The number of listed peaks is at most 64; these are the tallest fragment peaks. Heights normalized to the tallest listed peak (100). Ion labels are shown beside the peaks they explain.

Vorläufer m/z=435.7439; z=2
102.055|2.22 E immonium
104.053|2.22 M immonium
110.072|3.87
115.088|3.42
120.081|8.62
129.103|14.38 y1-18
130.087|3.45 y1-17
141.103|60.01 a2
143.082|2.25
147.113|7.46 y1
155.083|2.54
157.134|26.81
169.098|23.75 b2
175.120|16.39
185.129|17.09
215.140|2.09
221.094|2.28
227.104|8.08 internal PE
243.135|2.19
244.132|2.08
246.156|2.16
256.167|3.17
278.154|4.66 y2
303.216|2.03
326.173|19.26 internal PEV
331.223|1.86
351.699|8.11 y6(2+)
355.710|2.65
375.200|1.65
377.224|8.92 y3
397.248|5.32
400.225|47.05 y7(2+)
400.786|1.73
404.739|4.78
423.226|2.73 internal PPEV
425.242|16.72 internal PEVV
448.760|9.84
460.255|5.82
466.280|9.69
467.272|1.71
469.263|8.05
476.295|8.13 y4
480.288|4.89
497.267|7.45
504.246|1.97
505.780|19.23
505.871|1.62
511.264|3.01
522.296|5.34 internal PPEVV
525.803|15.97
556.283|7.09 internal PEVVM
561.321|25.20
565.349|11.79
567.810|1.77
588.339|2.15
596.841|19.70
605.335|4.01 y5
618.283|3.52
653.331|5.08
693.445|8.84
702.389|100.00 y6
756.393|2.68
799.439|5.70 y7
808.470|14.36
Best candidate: APPEVVMK (high, 99%)
Calculated mass: 869.4681 Da | Error: +5.9 ppm | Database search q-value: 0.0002 | Organism: Acididesulfobacillus acetoxydans | Observed mass: 869.473 Da | Order taken from the database: none

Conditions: Taxonomy: Acididesulfobacillus acetoxydans. Recorded for this sample: strain: DSM 29876; material: cells; medium: anoxic basal medium with glycerol and yeast extract; time: mid-exponential phase; treatment: sulfate as electron acceptor (20 mM sulfate). Peptides were produced with trypsin as the protease. How were the spectra acquired? On Orbitrap Exploris 480, using HCD.